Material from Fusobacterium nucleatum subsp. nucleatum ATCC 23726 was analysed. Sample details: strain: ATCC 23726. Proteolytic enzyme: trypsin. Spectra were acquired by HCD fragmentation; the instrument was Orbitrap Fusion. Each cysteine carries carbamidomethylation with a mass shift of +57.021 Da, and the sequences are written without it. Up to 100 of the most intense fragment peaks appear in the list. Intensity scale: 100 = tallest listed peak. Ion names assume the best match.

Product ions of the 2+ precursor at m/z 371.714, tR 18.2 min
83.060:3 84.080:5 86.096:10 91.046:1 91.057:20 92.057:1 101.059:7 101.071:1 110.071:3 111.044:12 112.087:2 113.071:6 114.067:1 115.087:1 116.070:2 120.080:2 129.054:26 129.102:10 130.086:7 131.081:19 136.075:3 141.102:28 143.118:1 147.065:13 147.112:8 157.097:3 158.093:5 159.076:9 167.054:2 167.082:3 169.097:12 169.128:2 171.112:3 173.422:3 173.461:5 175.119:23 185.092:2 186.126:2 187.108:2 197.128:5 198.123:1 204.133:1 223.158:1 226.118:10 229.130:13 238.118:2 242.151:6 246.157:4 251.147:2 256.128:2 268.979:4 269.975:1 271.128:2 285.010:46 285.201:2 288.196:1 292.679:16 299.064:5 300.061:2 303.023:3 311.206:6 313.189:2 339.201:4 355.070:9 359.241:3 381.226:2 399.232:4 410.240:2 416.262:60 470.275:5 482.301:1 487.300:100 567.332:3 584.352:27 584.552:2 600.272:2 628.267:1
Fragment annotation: 175.12 (y1), 246.16 (y2), 359.24 (y3), 416.26 (y4), 487.30 (y5), 584.35 (y6), 292.68 (y6 2+), 159.08 (b2), 256.13 (b3), 158.09 (y1-NH3), 229.13 (y2-NH3), 399.23 (y4-NH3), 470.28 (y5-NH3), 238.12 (b3-H2O), 131.08 (a2), 141.10 (int(PA-CO)), 143.12 (int(GI-CO)), 157.10 (int(SP-CO)), 167.08 (int(SP-H2O)), 169.10 (int(PA)), 171.11 (int(GI)), 185.09 (int(SP)), 226.12 (int(PAG)), 242.15 (int(AGI)), 313.19 (int(AGIA)), 339.20 (int(PAGI)), 410.24 (int(PAGIA)), 86.10 (imm(L/I)), 112.09 (imm(R-NH3))
Proposed peptides:
#1 ASPAGIAR [99%]
Modified residues: none
Formula: C31H55N11O10
Backbone bonds with an ion: 6 of 7
Protein: Fructose-bisphosphate aldolase class 1 (fda, Q8RGH3)
Residues: 147-154
Species: Fusobacterium nucleatum
Neutral mass: 741.413 Da